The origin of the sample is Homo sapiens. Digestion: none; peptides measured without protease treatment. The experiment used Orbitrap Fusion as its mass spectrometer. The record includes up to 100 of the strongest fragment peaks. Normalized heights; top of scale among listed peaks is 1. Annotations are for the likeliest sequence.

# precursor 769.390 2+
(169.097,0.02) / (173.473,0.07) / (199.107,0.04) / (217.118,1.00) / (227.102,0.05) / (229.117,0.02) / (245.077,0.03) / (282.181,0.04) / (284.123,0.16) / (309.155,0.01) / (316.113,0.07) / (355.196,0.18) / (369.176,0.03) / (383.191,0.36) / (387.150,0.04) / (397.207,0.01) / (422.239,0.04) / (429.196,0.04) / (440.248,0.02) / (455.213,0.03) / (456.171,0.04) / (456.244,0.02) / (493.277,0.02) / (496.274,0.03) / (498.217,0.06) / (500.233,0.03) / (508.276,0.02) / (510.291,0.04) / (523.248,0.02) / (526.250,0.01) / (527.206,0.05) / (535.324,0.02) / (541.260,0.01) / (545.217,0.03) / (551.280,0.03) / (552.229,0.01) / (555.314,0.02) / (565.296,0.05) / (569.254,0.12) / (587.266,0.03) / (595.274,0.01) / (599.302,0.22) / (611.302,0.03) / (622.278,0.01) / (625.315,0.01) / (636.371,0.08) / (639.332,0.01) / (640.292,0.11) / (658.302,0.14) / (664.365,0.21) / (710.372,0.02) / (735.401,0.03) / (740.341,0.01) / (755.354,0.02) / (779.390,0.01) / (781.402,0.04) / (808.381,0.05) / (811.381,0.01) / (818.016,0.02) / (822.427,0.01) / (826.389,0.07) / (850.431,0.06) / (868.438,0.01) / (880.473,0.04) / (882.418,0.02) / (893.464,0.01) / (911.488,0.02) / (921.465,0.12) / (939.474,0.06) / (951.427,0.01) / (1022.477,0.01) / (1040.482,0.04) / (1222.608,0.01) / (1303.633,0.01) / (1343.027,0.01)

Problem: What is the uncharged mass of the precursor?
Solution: Applying (m/z − 1.00728) × 2 yields 1536.765 Da.

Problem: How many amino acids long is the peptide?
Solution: 16 residues in total.

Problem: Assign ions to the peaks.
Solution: 217.12 -> y2 +PT; 599.30 -> y6; 880.47 -> y9 +PAI; 229.12 -> b2 +LD; 429.20 -> b4 +EA; 500.23 -> b5 +A; 587.27 -> b6 +S; 658.30 -> b7 +A; 755.35 -> b8 +P; 826.39 -> b9 +A; 939.47 -> b10 +I; 199.11 -> y2-H2O; 355.20 -> y4-H2O; 569.25 -> b6-H2O; 640.29 -> b7-H2O; 808.38 -> b9-H2O; 921.47 -> b10-H2O; 169.10 -> int AP; 227.10 -> int PE; 245.08 -> int DE; 282.18 -> int PAI; 284.12 -> int PEG; 316.11 -> int DEA; 383.19 -> int PEGV; 387.15 -> int DEAA; 397.21 -> int IPEG; 508.28 -> int PAIPE; 565.30 -> int PAIPEG

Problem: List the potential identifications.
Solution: LDEAASAPAIPEGVPT [99%]

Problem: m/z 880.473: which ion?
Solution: The peak at m/z 880.473 comes from y9, that is, the last 9 residues (PAIPEGVPT), charge 1+.

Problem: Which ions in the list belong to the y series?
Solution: y2, y6 and y9.

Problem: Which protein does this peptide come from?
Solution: Charged multivesicular body protein 5 (CHMP5, Q9NZZ3), residues 183 to 198.

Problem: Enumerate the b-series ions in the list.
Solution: b2, b4, b5, b6, b7, b8, b9 and b10.